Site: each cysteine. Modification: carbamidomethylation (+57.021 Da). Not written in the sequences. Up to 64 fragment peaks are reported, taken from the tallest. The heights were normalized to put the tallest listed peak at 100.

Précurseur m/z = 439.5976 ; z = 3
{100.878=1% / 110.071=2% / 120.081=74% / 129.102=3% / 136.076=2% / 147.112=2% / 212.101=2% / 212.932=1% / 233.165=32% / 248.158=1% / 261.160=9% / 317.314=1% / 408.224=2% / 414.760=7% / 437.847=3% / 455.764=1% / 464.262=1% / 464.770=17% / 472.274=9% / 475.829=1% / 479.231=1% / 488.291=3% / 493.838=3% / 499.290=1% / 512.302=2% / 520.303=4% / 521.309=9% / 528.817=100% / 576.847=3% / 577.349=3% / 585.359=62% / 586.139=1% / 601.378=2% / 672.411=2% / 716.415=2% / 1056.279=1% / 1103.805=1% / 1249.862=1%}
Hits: {"FLLDRALANRK": "confident"}
Modified residues: none
Matched intensity: 85%
Cleavages seen: 8 of 10
Source protein: Phosphatidylinositol 4,5-bisphosphate 3-kinase catalytic subunit delta isoform (PIK3CD, O00329)
Position in protein: 632-642
Taxon: Homo sapiens
Observed mass: 1315.771 Da
Peak identities: y9^2+ 528.817 | immonium F 120.081 | y10^2+ 585.359 | a2 233.165 | y8^2+ 472.274 | b2 261.160 | y7^2+ 414.760 | y9-17^2+ 520.303 | y10-17^2+ 13C 577.349 | y1-18 129.102 | y4 488.291 | y10-17^2+ 576.847 | y1 147.112 | y6 672.411 | y5 601.378 | b6 716.415

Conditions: organism=Homo sapiens. The enzyme used for digestion was trypsin. Fragmented by HCD.